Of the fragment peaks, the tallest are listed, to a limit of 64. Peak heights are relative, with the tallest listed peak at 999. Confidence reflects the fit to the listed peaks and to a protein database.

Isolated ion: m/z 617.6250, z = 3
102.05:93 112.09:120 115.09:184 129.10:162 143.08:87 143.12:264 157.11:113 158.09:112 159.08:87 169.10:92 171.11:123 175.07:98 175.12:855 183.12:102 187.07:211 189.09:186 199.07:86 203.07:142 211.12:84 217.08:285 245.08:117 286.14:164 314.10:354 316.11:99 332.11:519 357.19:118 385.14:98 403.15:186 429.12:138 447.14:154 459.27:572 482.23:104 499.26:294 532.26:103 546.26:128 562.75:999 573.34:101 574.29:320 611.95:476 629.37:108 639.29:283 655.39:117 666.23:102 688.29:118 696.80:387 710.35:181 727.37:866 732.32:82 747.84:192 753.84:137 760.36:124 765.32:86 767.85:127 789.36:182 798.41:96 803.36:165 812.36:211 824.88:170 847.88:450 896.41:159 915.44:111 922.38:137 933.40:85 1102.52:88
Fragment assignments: y1 at 175.12 | y5 at 459.27 | y6 at 574.29 | y8 at 760.36 | y12^2 at 562.75 | y16^2 at 747.84 | y17^2 at 812.36 | y18^2 at 847.88 | b3 at 357.19 | b5 at 499.26 | b7 at 727.37 | b8 at 798.41 | b11^2 at 546.26 | b13^2 at 639.29 | b14^2 at 696.80 | b15^2 at 732.32 | b16^2 at 767.85 | b17^2 at 803.36 | y1-H2O at 157.11 | y1-NH3 at 158.09 | b2-NH3 at 211.12 | b5-NH3 at 482.23 | b7-NH3 at 710.35 | b14-NH3^2 at 688.29 | precursor-NH3^3 at 611.95 | int. AA-CO at 115.09 | int. AA at 143.08 | int. DA-CO at 159.08 | int. DA at 187.07 | Imm-E at 102.05 | Imm-R-NH3 at 112.09
Best match: RAEAAIDAAAEADDAAAAR with a sodium ion in place of a proton (+21.982 Da); the site is not settled - high

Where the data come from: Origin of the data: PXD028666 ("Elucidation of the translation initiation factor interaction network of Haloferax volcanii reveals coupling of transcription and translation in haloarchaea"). The biological material was derived from Haloferax volcanii. Conditions of this sample: material: cytoplasmic extract, nickel affinity eluate; extract: His6-tag co-affinity isolation, tryptic digest. The peptides result from digestion with trypsin. Spectra were recorded on LTQ Orbitrap Velos using HCD fragmentation.